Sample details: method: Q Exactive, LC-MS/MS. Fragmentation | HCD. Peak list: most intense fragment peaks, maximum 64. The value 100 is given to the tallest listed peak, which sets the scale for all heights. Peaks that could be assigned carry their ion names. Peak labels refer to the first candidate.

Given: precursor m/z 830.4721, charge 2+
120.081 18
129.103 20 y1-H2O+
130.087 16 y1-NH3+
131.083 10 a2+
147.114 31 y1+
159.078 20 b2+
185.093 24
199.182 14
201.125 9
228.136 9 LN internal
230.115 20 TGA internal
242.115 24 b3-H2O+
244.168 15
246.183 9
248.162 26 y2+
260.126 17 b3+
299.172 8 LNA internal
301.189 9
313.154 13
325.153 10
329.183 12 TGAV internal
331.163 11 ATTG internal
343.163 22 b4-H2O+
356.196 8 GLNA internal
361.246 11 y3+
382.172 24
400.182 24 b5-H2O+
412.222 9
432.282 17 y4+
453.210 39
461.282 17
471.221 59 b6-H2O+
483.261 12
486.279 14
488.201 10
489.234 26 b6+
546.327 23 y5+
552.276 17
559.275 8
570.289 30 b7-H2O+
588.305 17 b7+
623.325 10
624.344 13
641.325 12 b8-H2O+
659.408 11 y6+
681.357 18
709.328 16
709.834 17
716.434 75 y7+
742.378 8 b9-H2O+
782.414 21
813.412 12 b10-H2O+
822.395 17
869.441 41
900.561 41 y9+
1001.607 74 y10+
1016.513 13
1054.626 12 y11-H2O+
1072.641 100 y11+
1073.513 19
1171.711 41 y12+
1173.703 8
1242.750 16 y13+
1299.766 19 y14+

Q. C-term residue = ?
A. Lysine, written K.

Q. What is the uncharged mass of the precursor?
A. 1658.930 Da, the result of (m/z minus 1.00728) times 2.

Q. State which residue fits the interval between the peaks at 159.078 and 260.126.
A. The gap amounts to 101.048; the matching residue is threonine (T) at residue mass 101.048.

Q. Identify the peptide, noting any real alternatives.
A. {"SATTGAVATALGLNALTK": 0.99}